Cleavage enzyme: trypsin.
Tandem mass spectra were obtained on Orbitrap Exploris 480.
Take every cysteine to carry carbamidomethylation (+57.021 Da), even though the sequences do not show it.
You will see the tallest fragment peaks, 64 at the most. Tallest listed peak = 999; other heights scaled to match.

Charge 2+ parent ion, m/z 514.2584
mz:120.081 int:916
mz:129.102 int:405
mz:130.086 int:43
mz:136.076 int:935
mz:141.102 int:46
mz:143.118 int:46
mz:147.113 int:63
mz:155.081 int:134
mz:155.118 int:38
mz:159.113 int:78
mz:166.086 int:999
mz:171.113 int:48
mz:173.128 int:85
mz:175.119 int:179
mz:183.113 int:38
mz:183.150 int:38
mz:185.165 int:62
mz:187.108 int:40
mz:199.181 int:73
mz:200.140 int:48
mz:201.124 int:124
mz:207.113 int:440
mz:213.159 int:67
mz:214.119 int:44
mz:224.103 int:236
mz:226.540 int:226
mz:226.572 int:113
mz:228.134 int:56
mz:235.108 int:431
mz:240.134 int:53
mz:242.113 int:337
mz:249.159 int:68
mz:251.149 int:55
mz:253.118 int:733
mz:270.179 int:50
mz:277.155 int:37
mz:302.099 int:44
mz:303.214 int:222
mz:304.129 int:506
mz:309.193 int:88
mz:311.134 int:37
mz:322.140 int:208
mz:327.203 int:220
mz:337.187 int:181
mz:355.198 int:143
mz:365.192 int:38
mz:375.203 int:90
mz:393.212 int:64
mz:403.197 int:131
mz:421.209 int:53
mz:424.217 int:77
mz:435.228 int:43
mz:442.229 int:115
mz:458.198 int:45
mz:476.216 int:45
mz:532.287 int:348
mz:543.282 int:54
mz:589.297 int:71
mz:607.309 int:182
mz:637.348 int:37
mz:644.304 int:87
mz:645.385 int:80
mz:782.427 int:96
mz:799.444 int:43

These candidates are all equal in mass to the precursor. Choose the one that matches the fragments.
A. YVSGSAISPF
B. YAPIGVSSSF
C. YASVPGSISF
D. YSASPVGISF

Answer: C (YASVPGSISF). b and y ions that find a matching peak: 1 for A, 3 for B, 6 for C and 3 for D.

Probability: 0.99
Matched peaks:
  120.08 imm F
  136.08 imm Y
  155.08 internal PG
  159.11 internal SV-CO
  166.09 y1
  173.13 internal SI-CO
  183.11 internal SI-H2O
  187.11 internal SV
  201.12 internal SI
  207.11 a2
  224.10 internal PGS-H2O
  235.11 b2
  242.11 internal PGS
  253.12 y2
  304.13 b3-H2O
  322.14 b3
  355.20 internal ASVP
  393.21 a4
  403.20 b4-H2O
  421.21 b4
  435.23 y4-H2O
  442.23 internal PGSIS
  589.30 y6-H2O
  607.31 y6
  644.30 b7-H2O